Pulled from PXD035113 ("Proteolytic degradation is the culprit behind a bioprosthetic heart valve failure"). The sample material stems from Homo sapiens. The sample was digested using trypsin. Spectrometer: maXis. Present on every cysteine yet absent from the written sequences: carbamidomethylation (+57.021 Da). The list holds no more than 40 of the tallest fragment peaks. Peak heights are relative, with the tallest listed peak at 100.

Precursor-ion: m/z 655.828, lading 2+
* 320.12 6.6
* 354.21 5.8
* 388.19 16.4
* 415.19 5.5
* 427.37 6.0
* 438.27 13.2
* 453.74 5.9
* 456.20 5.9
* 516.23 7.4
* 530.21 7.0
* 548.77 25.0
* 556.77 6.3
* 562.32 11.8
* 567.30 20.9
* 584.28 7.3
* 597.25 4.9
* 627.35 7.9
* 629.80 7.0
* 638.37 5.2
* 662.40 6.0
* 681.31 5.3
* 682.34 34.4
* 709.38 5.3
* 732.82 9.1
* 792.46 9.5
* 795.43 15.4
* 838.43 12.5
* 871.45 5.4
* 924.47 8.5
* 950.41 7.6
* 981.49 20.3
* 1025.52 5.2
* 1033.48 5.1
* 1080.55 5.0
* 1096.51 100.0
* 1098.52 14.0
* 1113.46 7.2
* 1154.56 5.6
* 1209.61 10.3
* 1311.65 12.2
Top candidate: TLDGELDEKYK - almost certain, 99%
Modifications: none
Chemical formula: C57H91N13O22
Intensity explained: 51%
Residues whose order the peaks leave open: D7-E8, K9-K11
Annotation: 415.19 LDGE internal | 438.27 y3 | 453.74 y7-18^2 | 516.23 b5 | 548.77 y9^2 | 682.34 y5 | 795.43 y6 | 924.47 y7 | 981.49 y8 | 1096.51 y9 | 1209.61 y10